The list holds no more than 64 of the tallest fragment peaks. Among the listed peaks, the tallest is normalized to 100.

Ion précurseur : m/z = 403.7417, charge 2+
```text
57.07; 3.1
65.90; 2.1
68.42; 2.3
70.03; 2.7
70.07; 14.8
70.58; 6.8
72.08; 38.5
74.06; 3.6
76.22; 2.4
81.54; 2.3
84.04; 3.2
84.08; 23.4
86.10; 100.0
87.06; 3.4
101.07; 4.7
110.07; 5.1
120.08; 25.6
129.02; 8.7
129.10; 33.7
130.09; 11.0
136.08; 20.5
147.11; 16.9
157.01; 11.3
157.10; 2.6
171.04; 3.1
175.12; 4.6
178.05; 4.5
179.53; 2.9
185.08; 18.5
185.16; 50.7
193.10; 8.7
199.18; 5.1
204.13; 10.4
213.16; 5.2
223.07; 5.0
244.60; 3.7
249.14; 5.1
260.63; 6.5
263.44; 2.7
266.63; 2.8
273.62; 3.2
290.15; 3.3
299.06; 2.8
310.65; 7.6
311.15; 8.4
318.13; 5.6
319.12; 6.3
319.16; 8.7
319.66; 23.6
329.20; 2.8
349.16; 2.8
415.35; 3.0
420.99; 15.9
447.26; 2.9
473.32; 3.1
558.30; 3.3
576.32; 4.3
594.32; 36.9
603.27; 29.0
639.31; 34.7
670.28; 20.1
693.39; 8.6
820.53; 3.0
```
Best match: LVFKDGK [0.65]; alternatively IVFKDGK [0.35]
Matched peaks for the first candidate: 72.08 Imm-V | 84.08 Imm-K-NH3 | 86.10 Imm-L/I | 120.08 Imm-F | 129.10 y1-H2O | 130.09 y1-NH3 | 147.11 y1 | 185.16 a2 | 204.13 y2 | 213.16 b2 | 319.16 y3 | 447.26 y4 | 576.32 y5-H2O | 594.32 y5 | 693.39 y6

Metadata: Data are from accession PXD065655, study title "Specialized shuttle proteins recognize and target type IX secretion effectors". The sample was taken from Flavobacterium johnsoniae. Recorded for this sample: strain: CJ1827 (streptomycin-resistant derivative of ATCC 17061); material: cell lysate; medium: Casitone Yeast Extract (CYE); extract: anti-GFP co-immunoprecipitation after DSSO cross-linking. Proteins were cut into peptides with trypsin. MS instrument: Q Exactive Plus. The peak lists were processed by MaxQuant, which moves fragments of known charge to their 1+ m/z.